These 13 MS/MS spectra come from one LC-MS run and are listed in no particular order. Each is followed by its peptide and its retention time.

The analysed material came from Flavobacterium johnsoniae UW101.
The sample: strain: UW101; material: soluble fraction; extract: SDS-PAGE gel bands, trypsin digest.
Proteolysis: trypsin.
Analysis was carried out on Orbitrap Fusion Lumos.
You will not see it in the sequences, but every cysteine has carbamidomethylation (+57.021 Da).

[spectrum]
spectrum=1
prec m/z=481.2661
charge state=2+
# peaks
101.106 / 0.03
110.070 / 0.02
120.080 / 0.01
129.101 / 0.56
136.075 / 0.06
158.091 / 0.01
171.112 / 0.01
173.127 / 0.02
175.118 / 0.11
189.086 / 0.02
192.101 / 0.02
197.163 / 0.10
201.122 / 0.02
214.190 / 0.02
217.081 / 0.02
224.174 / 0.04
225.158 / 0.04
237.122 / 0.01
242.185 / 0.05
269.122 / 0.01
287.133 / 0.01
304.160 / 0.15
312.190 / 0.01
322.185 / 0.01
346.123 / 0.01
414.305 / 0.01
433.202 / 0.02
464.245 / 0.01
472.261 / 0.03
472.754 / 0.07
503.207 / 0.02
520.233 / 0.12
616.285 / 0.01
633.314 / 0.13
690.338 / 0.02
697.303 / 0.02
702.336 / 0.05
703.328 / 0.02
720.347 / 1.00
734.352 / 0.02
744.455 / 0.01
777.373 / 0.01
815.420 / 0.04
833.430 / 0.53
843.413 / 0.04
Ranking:
  KLSLSEER, 0.99
Labelled peaks: 720.347 -> y6, 833.430 -> y7, 304.160 -> y2, 633.314 -> y5, 520.233 -> y4, 175.118 -> y1, 472.754 -> precursor-NH3(2+), 242.185 -> b2, 702.336 -> y6-H2O, 224.174 -> b2-H2O, 815.420 -> y7-H2O, 225.158 -> b2-NH3, 101.106 -> a1, 472.261 -> precursor-H2O(2+), 703.328 -> y6-NH3, 214.190 -> a2, 433.202 -> y3, 217.081 -> SE internal, 503.207 -> y4-NH3, 201.122 -> LS internal, 173.127 -> LS-CO internal, 189.086 -> SE-CO internal, 158.091 -> y1-NH3, 287.133 -> y2-NH3, 312.190 -> b3-NH3, 346.123 -> SEE internal, 616.285 -> y5-NH3
Recorded at 21.2 min

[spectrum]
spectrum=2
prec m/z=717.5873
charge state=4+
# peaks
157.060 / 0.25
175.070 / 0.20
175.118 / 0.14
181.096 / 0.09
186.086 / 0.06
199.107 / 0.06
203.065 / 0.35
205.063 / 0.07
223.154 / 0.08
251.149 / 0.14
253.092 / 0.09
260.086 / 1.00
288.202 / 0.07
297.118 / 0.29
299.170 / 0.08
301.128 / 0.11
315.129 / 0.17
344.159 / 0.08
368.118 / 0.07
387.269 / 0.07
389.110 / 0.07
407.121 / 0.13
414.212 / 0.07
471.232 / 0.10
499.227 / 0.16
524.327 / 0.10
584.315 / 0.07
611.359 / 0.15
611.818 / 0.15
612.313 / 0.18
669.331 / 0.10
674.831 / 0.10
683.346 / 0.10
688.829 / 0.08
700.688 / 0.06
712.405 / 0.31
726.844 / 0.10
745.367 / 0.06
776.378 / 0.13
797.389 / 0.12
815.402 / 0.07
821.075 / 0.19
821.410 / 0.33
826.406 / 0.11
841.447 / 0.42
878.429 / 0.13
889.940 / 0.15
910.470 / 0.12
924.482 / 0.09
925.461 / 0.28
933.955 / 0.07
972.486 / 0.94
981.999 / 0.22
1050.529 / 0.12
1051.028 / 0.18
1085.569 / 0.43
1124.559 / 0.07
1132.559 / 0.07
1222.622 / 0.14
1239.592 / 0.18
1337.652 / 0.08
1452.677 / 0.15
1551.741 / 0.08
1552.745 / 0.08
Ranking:
  SDGM[Oxidation]PTYHLANIVDDHLMETSHVIR, 0.99
Labelled peaks: 260.086 -> b3, 972.486 -> y8, 1085.569 -> y9, 841.447 -> y7, 203.065 -> b2, 821.410 -> y21(3+)+i, 712.405 -> y6, 925.461 -> y16(2+), 981.999 -> y17(2+), 175.070 -> a2, 821.075 -> y21(3+), 1051.028 -> y18(2+)+i, 612.313 -> PTYHL internal, 499.227 -> PTYH internal, 611.359 -> y5, 1452.677 -> y12, 611.818 -> y10(2+), 889.940 -> y15(2+), 175.118 -> y1, 1222.622 -> y10, 251.149 -> HL internal, 407.121 -> b4, 776.378 -> y13(2+), 1050.529 -> y18(2+), 301.128 -> YH internal, 683.346 -> PTYHLA internal, 669.331 -> y11(2+), 726.844 -> y12(2+), 524.327 -> y4, 181.096 -> PT-H2O internal, 253.092 -> DH internal, 1552.745 -> y13+i, 1337.652 -> y11, 223.154 -> HL-CO internal, 299.170 -> LAN internal, 1551.741 -> y13, 205.063 -> GM[Oxidation] internal, 288.202 -> y2, 387.269 -> y3, 389.110 -> b4-H2O, 414.212 -> YHL internal, 368.118 -> DDH internal, 700.688 -> y18(3+), 186.086 -> AN internal, 199.107 -> PT internal
Recorded at 34.0 min

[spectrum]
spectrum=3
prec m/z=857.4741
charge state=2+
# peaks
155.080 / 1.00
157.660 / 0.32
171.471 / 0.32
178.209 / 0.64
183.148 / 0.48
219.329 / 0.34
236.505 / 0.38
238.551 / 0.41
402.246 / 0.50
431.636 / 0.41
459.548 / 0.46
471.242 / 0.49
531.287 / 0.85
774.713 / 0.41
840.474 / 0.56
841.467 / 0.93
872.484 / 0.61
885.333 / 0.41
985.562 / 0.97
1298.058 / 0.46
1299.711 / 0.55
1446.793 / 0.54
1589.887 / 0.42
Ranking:
  GPIFSNLILIDEINR, 0.99
Labelled peaks: 155.080 -> b2, 985.562 -> y8, 531.287 -> y4, 872.484 -> y7, 1299.711 -> y11, 1446.793 -> y12, 402.246 -> y3, 471.242 -> LIDE internal
Recorded at 45.2 min

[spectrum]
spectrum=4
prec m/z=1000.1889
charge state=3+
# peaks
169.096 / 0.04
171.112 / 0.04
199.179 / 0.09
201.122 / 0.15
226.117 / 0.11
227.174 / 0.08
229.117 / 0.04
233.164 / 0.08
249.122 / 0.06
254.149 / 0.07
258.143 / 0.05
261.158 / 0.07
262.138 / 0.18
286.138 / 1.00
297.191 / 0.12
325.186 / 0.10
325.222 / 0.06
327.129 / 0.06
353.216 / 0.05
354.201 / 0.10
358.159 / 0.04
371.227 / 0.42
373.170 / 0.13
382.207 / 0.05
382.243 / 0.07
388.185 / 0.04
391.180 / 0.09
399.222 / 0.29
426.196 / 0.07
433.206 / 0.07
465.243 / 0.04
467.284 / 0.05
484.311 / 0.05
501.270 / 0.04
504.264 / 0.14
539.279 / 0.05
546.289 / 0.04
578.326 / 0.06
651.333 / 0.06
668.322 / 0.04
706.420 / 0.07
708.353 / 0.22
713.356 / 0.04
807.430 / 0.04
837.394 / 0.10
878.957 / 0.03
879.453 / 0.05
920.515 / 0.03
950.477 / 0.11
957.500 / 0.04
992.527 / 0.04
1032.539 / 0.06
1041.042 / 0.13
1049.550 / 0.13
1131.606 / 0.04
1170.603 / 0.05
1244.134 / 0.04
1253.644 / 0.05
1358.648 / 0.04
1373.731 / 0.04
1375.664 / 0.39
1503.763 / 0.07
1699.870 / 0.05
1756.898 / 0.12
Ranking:
  IGDIIFTGTPAGVGPVKPNDVLEGFLEDK, 0.99
Labelled peaks: 286.138 -> b3, 371.227 -> a4, 1375.664 -> y12, 399.222 -> b4, 708.353 -> y6, 262.138 -> y2, 201.122 -> DI-CO internal, 504.264 -> y4, 373.170 -> y3-H2O, 1041.042 -> y20(2+), 1049.550 -> y9, 1756.898 -> y16, 226.117 -> PAG internal, 950.477 -> y8, 325.186 -> PAGV internal, 837.394 -> y7, 199.179 -> II-CO internal, 391.180 -> y3, 233.164 -> IF-CO internal, 227.174 -> II internal, 1503.763 -> y13, 426.196 -> PNDV internal, 382.243 -> GPVK internal, 261.158 -> IF internal, 254.149 -> VGP internal, 249.122 -> FT internal, 651.333 -> y5, 327.129 -> PND internal, 325.222 -> PVK internal, 1699.870 -> y15, 353.216 -> VGPV internal, 258.143 -> a3, 382.207 -> PAGVG internal, 1170.603 -> y23(2+), 879.453 -> y16(2+)+i, 539.279 -> PNDVL internal, 171.112 -> b2, 1358.648 -> y12-NH3, 229.117 -> DI internal, 1244.134 -> y24(2+), 992.527 -> y19(2+), 668.322 -> PNDVLE internal, 169.096 -> PA internal, 358.159 -> LED internal, 878.957 -> y16(2+)
Recorded at 46.3 min

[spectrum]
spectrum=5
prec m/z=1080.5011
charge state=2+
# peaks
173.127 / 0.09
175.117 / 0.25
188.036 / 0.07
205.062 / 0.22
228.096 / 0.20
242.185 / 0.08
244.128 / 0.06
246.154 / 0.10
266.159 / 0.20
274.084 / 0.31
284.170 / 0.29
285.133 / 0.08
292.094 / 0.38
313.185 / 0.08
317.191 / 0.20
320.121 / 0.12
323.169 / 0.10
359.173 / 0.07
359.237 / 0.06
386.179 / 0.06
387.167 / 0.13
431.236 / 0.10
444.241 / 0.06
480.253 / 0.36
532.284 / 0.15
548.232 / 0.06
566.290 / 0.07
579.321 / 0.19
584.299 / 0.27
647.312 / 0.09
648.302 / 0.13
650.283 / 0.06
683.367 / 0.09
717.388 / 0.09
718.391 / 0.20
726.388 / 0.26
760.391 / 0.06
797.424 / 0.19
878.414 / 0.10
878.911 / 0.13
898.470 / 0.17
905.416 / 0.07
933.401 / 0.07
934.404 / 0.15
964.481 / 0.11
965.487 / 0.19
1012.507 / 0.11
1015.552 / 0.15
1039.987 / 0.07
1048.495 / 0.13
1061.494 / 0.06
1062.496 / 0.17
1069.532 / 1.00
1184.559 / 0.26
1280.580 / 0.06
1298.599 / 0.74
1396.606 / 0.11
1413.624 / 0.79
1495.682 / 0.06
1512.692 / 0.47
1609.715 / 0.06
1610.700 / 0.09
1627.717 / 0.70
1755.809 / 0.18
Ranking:
  GM[Oxidation]SLKDVDNDGNTAFVYAAR, 0.99
Labelled peaks: 1069.532 -> y10, 1413.624 -> y13, 1298.599 -> y12, 1627.717 -> y15, 1512.692 -> y14, 292.094 -> b3, 480.253 -> y4, 274.084 -> b3-H2O, 584.299 -> b6-CH4SO, 726.388 -> y6, 1184.559 -> y11, 175.117 -> y1, 205.062 -> b2, 228.096 -> b3-CH4SO, 317.191 -> y3, 797.424 -> y7, 579.321 -> y5, 1755.809 -> y16, 898.470 -> y8, 1048.495 -> precursor-CH4SO(2+), 878.911 -> y16(2+)+i, 648.302 -> b6, 387.167 -> b4-H2O, 1012.507 -> y9, 1396.606 -> y13-NH3, 246.154 -> y2, 878.414 -> y16(2+), 1610.700 -> y15-NH3, 683.367 -> b7-CH4SO, 242.185 -> LK internal, 444.241 -> SLKD internal, 244.128 -> KD internal, 1280.580 -> y12-H2O, 1609.715 -> y15-H2O, 1495.682 -> y14-NH3
Recorded at 30.1 min

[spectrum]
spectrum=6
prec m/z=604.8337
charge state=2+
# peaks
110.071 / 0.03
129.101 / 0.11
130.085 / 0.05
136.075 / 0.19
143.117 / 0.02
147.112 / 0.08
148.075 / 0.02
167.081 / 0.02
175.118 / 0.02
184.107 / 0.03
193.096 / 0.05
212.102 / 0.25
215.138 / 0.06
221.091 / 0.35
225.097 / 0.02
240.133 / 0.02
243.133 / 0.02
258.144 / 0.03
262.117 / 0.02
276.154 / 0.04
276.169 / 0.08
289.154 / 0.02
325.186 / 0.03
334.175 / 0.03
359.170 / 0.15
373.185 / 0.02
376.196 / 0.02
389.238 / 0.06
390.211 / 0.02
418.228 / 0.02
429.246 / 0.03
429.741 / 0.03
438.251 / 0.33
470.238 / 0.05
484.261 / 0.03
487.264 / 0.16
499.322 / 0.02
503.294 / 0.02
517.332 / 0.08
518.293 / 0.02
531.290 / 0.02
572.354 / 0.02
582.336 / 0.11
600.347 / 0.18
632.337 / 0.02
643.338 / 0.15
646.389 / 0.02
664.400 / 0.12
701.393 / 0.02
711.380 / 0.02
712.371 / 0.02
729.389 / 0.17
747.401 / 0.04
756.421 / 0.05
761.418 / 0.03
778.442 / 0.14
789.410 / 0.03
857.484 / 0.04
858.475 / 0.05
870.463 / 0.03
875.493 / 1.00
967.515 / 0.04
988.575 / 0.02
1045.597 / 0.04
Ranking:
  YGIPNFKLEK, 0.99
Labelled peaks: 875.493 -> y7, 221.091 -> b2, 438.251 -> y7(2+), 212.102 -> PN internal, 136.075 -> imm. Y, 600.347 -> PNFKL internal, 729.389 -> PNFKLE internal, 487.264 -> PNFK internal, 359.170 -> PNF internal, 778.442 -> y6, 664.400 -> y5, 129.101 -> y1-H2O, 147.112 -> y1, 517.332 -> y4, 276.169 -> FK internal, 389.238 -> y3, 193.096 -> a2, 858.475 -> y7-NH3, 130.085 -> y1-NH3, 857.484 -> y7-H2O, 1045.597 -> y9, 276.154 -> y2, 184.107 -> PN-CO internal, 429.741 -> y7-NH3(2+), 325.186 -> IPN internal, 258.144 -> y2-H2O, 334.175 -> b3, 761.418 -> y6-NH3, 429.246 -> y7-H2O(2+), 503.294 -> NFKL internal, 988.575 -> y8, 262.117 -> NF internal, 646.389 -> y5-H2O, 518.293 -> FKLE internal, 499.322 -> y4-H2O, 390.211 -> NFK internal
Further peaks fit a co-eluting peptide: ELPNLPQDGVK, charge 2, m/z 605.32; its peaks: 243.133 -> b2, 418.228 -> y4, 643.338 -> y6, 756.421 -> y7, 870.463 -> y8, 967.515 -> y9
Recorded at 30.6 min

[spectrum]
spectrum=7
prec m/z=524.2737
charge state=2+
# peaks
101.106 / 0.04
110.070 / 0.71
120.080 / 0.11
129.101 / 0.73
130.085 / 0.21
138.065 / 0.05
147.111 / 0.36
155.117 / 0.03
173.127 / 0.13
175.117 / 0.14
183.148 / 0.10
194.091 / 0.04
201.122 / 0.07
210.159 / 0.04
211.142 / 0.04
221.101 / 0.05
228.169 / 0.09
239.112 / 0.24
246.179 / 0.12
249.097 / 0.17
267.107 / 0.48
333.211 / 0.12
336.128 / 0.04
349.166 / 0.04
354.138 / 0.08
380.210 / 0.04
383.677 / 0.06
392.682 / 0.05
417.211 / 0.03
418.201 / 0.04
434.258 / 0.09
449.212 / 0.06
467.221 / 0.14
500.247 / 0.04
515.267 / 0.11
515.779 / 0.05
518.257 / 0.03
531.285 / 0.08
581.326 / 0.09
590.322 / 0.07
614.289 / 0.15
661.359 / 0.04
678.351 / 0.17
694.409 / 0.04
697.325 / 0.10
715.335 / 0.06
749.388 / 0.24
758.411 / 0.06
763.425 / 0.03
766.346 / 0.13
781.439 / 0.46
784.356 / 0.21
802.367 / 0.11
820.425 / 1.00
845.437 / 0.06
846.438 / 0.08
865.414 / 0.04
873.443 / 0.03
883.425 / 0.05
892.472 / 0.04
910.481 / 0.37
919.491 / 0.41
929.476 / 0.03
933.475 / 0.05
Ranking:
  HESIFTSVK, 0.99
Labelled peaks: 129.101 -> y1-H2O, 110.070 -> imm. H, 267.107 -> b2, 781.439 -> y7, 910.481 -> y8, 147.111 -> y1, 239.112 -> a2, 130.085 -> y1-NH3, 784.356 -> b7-H2O, 249.097 -> b2-H2O, 614.289 -> b5, 467.221 -> b4, 173.127 -> SI-CO internal, 333.211 -> y3, 246.179 -> y2, 515.267 -> precursor-H2O(2+), 120.080 -> imm. F, 802.367 -> b7, 697.325 -> b6-H2O, 581.326 -> y5, 434.258 -> y4, 354.138 -> b3, 201.122 -> SI internal, 449.212 -> b4-H2O, 715.335 -> b6, 883.425 -> b8-H2O, 392.682 -> b7-H2O(2+), 349.166 -> b6-H2O(2+), 101.106 -> imm. K, 892.472 -> y8-H2O, 336.128 -> b3-H2O, 694.409 -> y6, 763.425 -> y7-H2O
Further peaks fit a co-eluting peptide: KVAAFLQDR, charge 2, m/z 524.30; its peaks: 175.117 -> y1, 228.169 -> b2, 418.201 -> y3, 531.285 -> y4, 678.351 -> y5, 749.388 -> y6, 820.425 -> y7, 919.491 -> y8
Recorded at 24.5 min

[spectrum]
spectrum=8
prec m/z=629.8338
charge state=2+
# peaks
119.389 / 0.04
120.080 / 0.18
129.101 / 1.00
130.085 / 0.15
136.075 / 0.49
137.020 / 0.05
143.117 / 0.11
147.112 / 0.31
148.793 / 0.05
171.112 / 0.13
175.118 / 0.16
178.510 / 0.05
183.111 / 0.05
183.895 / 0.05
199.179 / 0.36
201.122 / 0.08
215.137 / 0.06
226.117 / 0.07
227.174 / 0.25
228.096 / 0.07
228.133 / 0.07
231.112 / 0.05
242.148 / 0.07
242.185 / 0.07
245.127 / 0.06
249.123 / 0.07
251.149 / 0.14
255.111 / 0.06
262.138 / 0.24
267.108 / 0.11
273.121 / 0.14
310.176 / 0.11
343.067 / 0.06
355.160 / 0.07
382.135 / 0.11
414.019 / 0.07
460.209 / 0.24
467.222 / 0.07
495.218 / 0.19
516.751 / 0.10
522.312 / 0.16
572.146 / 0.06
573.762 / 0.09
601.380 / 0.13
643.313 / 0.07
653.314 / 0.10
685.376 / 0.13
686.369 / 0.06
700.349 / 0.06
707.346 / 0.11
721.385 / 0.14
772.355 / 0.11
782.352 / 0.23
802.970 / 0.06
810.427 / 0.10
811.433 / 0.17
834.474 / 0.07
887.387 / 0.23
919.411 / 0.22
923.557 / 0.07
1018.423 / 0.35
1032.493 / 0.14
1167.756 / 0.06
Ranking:
  LLIHEDIYDK, 0.99
Labelled peaks: 129.101 -> y1-H2O, 136.075 -> imm. Y, 199.179 -> a2, 147.112 -> y1, 227.174 -> b2, 460.209 -> y7(2+), 262.138 -> y2, 782.352 -> y6, 919.411 -> y7, 495.218 -> IHED internal, 130.085 -> y1-NH3, 721.385 -> b6, 1032.493 -> y8, 382.135 -> HED internal, 653.314 -> y5, 516.751 -> y8(2+), 834.474 -> b7
Recorded at 28.5 min

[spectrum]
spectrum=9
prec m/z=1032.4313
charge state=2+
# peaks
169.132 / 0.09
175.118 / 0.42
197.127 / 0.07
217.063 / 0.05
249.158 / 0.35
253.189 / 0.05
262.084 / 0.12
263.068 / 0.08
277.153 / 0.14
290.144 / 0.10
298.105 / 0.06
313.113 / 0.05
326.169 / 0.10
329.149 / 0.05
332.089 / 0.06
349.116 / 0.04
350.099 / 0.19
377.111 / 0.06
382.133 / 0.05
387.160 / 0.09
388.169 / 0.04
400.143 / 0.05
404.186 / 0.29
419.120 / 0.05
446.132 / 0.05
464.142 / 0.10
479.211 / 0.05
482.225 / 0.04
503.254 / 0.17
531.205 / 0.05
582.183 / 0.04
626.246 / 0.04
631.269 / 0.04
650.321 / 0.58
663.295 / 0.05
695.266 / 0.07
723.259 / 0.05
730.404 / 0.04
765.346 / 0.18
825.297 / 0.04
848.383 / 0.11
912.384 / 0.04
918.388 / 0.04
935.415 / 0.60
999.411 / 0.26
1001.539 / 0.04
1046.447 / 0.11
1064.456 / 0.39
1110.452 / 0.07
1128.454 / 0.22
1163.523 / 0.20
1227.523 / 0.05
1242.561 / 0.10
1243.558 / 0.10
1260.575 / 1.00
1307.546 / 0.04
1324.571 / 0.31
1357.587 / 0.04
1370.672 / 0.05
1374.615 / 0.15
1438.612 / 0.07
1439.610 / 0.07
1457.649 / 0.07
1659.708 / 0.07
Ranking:
  YLSDM[Oxidation]NPVESM[Oxidation]DFVNDR, 0.99
Labelled peaks: 1260.575 -> y11-CH4SO, 935.415 -> y8-CH4SO, 650.321 -> y5, 175.118 -> y1, 1064.456 -> y9-CH4SO, 249.158 -> a2, 1324.571 -> y11, 404.186 -> y3, 999.411 -> y8, 1128.454 -> y9, 1163.523 -> y10-CH4SO, 350.099 -> SDM[Oxidation] internal, 765.346 -> y6, 503.254 -> y4, 1374.615 -> y12-CH4SO, 277.153 -> b2, 262.084 -> M[Oxidation]N internal, 848.383 -> y7-CH4SO, 290.144 -> y2, 326.169 -> PVE internal, 464.142 -> SDM[Oxidation]N internal, 169.132 -> PV-CO internal, 387.160 -> y3-NH3, 263.068 -> DM[Oxidation] internal, 1439.610 -> y12+i, 1110.452 -> y9-H2O, 1438.612 -> y12, 197.127 -> PV internal, 332.089 -> SDM[Oxidation]-H2O internal, 377.111 -> DM[Oxidation]N internal, 1227.523 -> y10, 479.211 -> b4, 723.259 -> b6-NH3, 1307.546 -> y11-NH3, 918.388 -> b8-H2O, 912.384 -> y7, 626.246 -> b5
Recorded at 33.2 min

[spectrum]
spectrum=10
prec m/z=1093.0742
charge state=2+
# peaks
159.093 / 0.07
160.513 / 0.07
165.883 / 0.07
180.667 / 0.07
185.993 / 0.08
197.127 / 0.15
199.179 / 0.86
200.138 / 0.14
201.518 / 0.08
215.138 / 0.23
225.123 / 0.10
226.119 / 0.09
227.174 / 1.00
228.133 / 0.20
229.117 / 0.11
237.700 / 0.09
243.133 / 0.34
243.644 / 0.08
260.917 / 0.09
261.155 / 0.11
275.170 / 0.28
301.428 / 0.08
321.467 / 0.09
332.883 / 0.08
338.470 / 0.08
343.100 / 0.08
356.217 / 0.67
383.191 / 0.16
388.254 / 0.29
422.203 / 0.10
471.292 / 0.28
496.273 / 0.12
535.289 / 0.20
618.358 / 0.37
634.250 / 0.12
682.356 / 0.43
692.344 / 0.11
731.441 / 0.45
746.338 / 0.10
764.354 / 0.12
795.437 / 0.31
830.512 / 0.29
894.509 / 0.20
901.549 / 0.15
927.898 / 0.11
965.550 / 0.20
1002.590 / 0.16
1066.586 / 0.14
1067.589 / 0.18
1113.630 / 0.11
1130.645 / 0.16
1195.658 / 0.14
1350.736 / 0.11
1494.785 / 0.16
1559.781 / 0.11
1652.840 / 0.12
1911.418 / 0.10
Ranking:
  ILEIGTGSGYQTAVLFM[Oxidation]LGAK, 0.99
Labelled peaks: 227.174 -> b2, 199.179 -> a2, 356.217 -> b3, 731.441 -> y7-CH4SO, 682.356 -> y6, 618.358 -> y6-CH4SO, 243.133 -> LE internal, 795.437 -> y7, 388.254 -> y4, 830.512 -> y8-CH4SO, 471.292 -> y5-CH4SO, 275.170 -> y3, 215.138 -> LE-CO internal, 535.289 -> y5, 894.509 -> y8, 965.550 -> y9, 1067.589 -> y10+i, 1002.590 -> y10-CH4SO, 1494.785 -> y15-CH4SO, 1130.645 -> y11-CH4SO, 901.549 -> y9-CH4SO, 1066.586 -> y10, 200.138 -> y2-H2O, 1350.736 -> y13-CH4SO, 225.123 -> LE-H2O internal
Recorded at 43.7 min

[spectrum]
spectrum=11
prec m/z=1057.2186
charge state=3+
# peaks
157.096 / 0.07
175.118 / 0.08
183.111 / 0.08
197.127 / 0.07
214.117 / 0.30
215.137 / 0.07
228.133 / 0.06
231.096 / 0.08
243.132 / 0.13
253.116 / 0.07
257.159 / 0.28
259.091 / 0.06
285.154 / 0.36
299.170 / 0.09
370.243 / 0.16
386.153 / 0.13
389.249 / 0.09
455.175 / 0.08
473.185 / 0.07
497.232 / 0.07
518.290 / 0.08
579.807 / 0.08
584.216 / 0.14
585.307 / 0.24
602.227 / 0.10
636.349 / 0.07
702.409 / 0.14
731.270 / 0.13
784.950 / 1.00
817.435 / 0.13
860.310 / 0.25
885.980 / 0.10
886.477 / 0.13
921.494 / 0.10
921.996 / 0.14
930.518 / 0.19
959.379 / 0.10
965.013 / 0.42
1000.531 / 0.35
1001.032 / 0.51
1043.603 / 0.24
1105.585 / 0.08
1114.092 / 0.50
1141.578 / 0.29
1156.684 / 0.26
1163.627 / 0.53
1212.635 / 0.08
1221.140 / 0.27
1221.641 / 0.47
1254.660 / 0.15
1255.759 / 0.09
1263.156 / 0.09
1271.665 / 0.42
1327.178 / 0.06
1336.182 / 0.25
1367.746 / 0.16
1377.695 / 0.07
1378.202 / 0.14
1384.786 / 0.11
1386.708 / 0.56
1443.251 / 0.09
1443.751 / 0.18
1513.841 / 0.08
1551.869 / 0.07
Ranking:
  GVGAITETDVNLASASDAIIIGFNVRPAGNAR, 0.99
Labelled peaks: 784.950 -> y15(2+), 1386.708 -> y27(2+), 1163.627 -> y23(2+), 1001.032 -> y20(2+)+i, 1114.092 -> y22(2+), 1221.641 -> y24(2+)+i, 1271.665 -> y25(2+), 965.013 -> y19(2+), 285.154 -> b4, 1000.531 -> y20(2+), 214.117 -> b3, 1141.578 -> y11-NH3, 257.159 -> a4, 1221.140 -> y24(2+), 1336.182 -> y26(2+), 585.307 -> y6, 1443.751 -> y28(2+)+i, 1367.746 -> y13-NH3, 1254.660 -> y12-NH3, 921.996 -> y18(2+)+i, 1378.202 -> y27-NH3(2+), 886.477 -> y17(2+)+i, 921.494 -> y18(2+), 885.980 -> y17(2+), 299.170 -> NLA internal, 1263.156 -> y25-NH3(2+), 1443.251 -> y28(2+), 231.096 -> TE internal, 175.118 -> y1, 1212.635 -> y24-NH3(2+), 1105.585 -> y22-NH3(2+), 579.807 -> y11(2+), 157.096 -> b2, 215.137 -> IT internal, 197.127 -> IT-H2O internal, 1377.695 -> y27-H2O(2+), 636.349 -> y12(2+), 1551.869 -> y15-NH3, 1327.178 -> y26-H2O(2+), 228.133 -> NL internal
Recorded at 43.2 min

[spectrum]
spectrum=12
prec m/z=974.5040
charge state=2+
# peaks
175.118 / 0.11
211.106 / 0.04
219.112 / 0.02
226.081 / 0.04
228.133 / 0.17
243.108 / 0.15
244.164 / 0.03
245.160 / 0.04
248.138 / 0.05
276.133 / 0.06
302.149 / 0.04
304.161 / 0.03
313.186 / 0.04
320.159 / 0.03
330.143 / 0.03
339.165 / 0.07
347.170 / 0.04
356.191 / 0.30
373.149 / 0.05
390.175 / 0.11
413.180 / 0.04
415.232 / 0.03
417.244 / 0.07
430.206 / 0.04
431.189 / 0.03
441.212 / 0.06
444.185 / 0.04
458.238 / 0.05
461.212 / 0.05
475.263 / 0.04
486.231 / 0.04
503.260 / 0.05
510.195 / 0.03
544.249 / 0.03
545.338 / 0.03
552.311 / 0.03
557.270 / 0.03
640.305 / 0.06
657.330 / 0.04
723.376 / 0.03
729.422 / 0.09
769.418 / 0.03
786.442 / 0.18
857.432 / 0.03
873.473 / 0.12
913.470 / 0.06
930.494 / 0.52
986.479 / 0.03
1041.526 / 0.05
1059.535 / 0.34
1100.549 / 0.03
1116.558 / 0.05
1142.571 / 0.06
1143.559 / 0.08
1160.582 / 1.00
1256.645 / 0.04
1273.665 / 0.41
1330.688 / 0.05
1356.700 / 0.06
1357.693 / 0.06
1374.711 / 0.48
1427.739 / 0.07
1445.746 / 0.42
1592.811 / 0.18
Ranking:
  LNQFATITEGSGPSKLER, 0.99
Labelled peaks: 1160.582 -> y11, 930.494 -> y9, 1374.711 -> y13, 1445.746 -> y14, 1273.665 -> y12, 1059.535 -> y10, 356.191 -> b3, 1592.811 -> y15, 786.442 -> y7, 228.133 -> b2, 243.108 -> NQ internal, 873.473 -> y8, 390.175 -> NQF internal, 175.118 -> y1, 729.422 -> y6, 1143.559 -> y11-NH3, 417.244 -> y3, 1427.739 -> y14-H2O, 339.165 -> b3-NH3, 276.133 -> QF internal, 1357.693 -> y13-NH3, 1356.700 -> y13-H2O, 913.470 -> y9-NH3, 1142.571 -> y11-H2O, 503.260 -> b4, 461.212 -> NQFA internal, 1041.526 -> y10-H2O, 248.138 -> QF-CO internal, 313.186 -> PSK internal, 302.149 -> FAT-H2O internal, 347.170 -> QFA internal, 657.330 -> b6-H2O, 1256.645 -> y12-NH3, 486.231 -> b4-NH3, 475.263 -> a4, 211.106 -> b2-NH3, 545.338 -> y4, 320.159 -> FAT internal, 769.418 -> y7-NH3, 723.376 -> y14(2+), 304.161 -> y2, 557.270 -> b5-NH3, 219.112 -> FA internal
Recorded at 29.2 min

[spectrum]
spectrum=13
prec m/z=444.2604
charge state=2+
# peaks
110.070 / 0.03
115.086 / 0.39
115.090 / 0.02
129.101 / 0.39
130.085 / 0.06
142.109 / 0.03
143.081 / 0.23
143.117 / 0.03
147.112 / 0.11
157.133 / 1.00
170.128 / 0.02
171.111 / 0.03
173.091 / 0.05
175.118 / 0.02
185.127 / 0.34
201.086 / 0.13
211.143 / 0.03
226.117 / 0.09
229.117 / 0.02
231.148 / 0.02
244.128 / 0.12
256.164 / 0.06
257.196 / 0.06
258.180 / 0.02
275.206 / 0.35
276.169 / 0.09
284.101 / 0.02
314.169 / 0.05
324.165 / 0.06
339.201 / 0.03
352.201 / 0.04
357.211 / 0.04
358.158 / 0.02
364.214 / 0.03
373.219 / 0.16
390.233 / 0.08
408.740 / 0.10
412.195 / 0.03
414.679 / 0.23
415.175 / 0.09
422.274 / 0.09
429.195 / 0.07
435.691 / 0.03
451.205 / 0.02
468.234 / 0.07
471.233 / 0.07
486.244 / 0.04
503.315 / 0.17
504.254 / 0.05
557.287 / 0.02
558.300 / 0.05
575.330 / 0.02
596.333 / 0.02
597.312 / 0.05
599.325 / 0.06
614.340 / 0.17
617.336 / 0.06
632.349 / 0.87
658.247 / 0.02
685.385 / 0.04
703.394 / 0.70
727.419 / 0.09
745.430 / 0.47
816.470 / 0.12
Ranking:
  ALAELDKK, 0.99
Labelled peaks: 157.133 -> a2, 703.394 -> y6, 129.101 -> y1-H2O, 275.206 -> y2, 185.127 -> b2, 503.315 -> y4, 201.086 -> AE internal, 244.128 -> DK internal, 816.470 -> y7, 147.112 -> y1, 408.740 -> y7(2+), 390.233 -> y3, 429.195 -> AELD internal, 130.085 -> y1-NH3, 256.164 -> b3, 257.196 -> y2-H2O, 314.169 -> LAE internal, 173.091 -> AE-CO internal, 357.211 -> LDK internal, 685.385 -> y6-H2O, 352.201 -> y6(2+), 358.158 -> ELD internal, 258.180 -> y2-NH3, 229.117 -> LD internal
Recorded at 20.9 min